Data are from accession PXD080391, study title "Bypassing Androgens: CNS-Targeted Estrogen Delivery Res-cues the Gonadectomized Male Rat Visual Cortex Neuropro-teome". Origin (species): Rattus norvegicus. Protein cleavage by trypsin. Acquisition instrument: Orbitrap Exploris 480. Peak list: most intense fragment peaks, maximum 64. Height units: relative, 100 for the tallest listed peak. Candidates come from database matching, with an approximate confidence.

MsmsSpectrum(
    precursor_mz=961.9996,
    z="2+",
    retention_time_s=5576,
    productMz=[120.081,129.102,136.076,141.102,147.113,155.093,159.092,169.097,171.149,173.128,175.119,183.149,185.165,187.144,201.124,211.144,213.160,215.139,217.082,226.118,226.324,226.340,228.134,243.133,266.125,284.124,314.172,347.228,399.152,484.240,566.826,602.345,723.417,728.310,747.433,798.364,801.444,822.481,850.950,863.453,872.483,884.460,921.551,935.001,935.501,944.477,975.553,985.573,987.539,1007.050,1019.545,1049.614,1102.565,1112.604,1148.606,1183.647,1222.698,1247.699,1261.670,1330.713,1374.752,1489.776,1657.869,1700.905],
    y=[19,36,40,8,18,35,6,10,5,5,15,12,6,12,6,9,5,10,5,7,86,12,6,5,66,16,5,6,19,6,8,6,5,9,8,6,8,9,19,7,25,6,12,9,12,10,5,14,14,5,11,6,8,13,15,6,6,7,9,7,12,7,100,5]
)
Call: HQPADLLEFALQHFTR
Certainty: high, 99%
Chemical formula: C88H131N25O24 | Calculated monoisotopic mass: 1921.9799 Da | Precursor error: +2.5 ppm | Cleavages seen: 8 of 15 | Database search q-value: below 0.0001 | Source protein: cAMP-dependent protein kinase type II-beta regulatory subunit (Prkar2b, P12369) | Location: 23-38 | Species: Rattus norvegicus | Observed mass: 1921.985 Da | Residues whose order the peaks leave open: H1-Q2, P3-A4, L7-E8, L11-T15
Peak assignments: 175.119 y1 +R | 801.444 y6 | 872.483 y7 +A | 1019.545 y8 +F | 1261.670 y10 +LE | 1374.752 y11 +L | 1489.776 y12 +D | 1657.869 y14 +PA | 266.125 b2 +HQ | 884.460 y15-H2O²⁺ | 284.124 internal-PAD | 120.081 immonium F